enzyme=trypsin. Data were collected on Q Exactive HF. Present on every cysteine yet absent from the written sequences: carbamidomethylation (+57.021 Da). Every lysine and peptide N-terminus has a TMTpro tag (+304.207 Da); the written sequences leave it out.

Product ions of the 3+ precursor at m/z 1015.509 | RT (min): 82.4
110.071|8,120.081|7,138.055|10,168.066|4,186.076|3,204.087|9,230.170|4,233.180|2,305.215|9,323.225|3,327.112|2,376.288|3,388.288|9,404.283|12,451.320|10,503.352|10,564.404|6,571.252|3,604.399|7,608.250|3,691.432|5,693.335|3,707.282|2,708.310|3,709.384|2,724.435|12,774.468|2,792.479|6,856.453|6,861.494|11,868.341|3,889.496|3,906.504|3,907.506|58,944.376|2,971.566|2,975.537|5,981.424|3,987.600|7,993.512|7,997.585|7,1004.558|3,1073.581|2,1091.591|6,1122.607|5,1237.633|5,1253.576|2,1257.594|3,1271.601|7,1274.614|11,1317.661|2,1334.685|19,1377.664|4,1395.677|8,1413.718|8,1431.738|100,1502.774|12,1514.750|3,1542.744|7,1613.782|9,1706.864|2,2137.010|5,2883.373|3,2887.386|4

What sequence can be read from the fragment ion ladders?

At charge 3+, a precursor m/z of 1015.509 gives a neutral mass of 3043.505 Da.

y series, reading in from the C-terminus, initial value water plus a proton (19.018):
y1 451.320: +432.302 = K(+304.21)
y2 564.404: +113.084 = L/I
y3 724.435: +160.031 = C(+57.02)
y4 861.494: +137.059 = H
y5 975.537: +114.043 = N
y6 1122.607: +147.070 = F
y7 1237.633: +115.026 = D
y8 1334.685: +97.052 = P
y9 1431.738: +97.053 = P
y10 1502.774: +71.036 = A
y12 1706.864: +204.090 = a gap consistent with F + G
From the last y ion up to MH+: 1337.65 = unidentified residues

The b ions, taken from the N-terminus, build up from a proton (1.007):
b1 404.283: +403.276 = V with the terminal +304.21
b2 503.352: +99.069 = V
b3 604.399: +101.047 = T
b4 691.432: +87.033 = S
b5 792.479: +101.047 = T
b6 907.506: +115.027 = D
b7 1004.558: +97.052 = P
b8 1091.591: +87.033 = S
b ion 1395.677: +304.086 = unidentified residues
b ion 1542.744: +147.067 = F
b ion 1613.782: +71.038 = A

Given the precursor mass, the b ion at 1091.591 and the y ion at 1706.864 break bonds that are 247.06 apart: a gap consistent with C(+57.02) + S
Given the precursor mass, the b ion at 1395.677 and the y ion at 1706.864 break bonds that are 57.02 apart: G

Sequence with mass gaps: VVTSTDPS[247.06]GFAPPDFNHCLK. L stands for leucine or isoleucine, which have the same mass.

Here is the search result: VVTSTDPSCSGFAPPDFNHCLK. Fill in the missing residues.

Gap 247.06 -> C(cam)S (247.063)
The peptide's calculated mass is 3043.503 Da.

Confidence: high, 99%
Peak annotations:
y1 451.32
y2 564.40
y3 724.44
y4 861.49
y5 975.54
y6 1122.61
y7 1237.63
y8 1334.69
y9 1431.74
y10 1502.77
y12 1706.86
b1 404.28
b2 503.35
b3 604.40
b4 691.43
b5 792.48
b6 907.51
b7 1004.56
b8 1091.59
b11 1395.68
b12 1542.74
b13 1613.78
y8-NH3 1317.66
y9-H2O 1413.72
b5-H2O 774.47
b6-H2O 889.50
b8-H2O 1073.58
b11-H2O 1377.66
a1 376.29
a12 1514.75
int. PPDFN 571.25
int. PPDFNH 708.31
immonium H 110.07
immonium F 120.08
whole tag 305.22